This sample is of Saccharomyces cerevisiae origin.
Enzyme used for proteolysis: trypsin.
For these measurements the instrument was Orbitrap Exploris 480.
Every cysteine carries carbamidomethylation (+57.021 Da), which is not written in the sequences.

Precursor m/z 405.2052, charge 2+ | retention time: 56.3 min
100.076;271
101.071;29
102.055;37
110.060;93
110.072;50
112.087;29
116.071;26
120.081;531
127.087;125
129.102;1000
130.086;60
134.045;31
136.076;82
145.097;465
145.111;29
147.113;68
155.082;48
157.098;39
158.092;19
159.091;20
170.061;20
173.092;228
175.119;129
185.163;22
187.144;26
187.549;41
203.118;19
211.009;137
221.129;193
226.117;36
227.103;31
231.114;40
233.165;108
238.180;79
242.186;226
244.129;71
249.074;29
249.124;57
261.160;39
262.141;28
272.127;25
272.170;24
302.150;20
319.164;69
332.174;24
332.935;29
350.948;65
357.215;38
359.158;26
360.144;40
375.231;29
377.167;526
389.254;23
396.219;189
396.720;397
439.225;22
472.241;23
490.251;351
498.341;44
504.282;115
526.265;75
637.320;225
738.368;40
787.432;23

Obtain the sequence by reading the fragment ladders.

The precursor m/z of 405.2052 at charge 2+ translates to a neutral mass of 808.396 Da.

The y series goes from the C-terminus, and its starting value is water plus a proton (19.018):
y1 134.045: +115.027 = D
y2 249.074: +115.029 = D
y3 377.167: +128.093 = K
y4 490.251: +113.084 = L/I
y5 637.320: +147.069 = F
y6 738.368: +101.048 = T
Remainder from the last y ion to MH+: 71.04 = A

The matched peptide is ATFLKDD, calculated mass 808.397 Da. Telling L from I takes more than these masses.

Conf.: confident, 99%
Peak labels:
  120.081 imm. F
  134.045 y1
  145.097 a2
  155.082 b2-H2O
  173.092 b2
  249.074 y2
  272.170 b5-H2O^2
  302.150 b3-H2O
  319.164 y5^2
  357.215 LKD internal
  359.158 y3-H2O
  360.144 y3-NH3
  377.167 y3
  389.254 FLK internal
  472.241 y4-H2O
  490.251 y4
  504.282 FLKD internal
  637.320 y5
  738.368 y6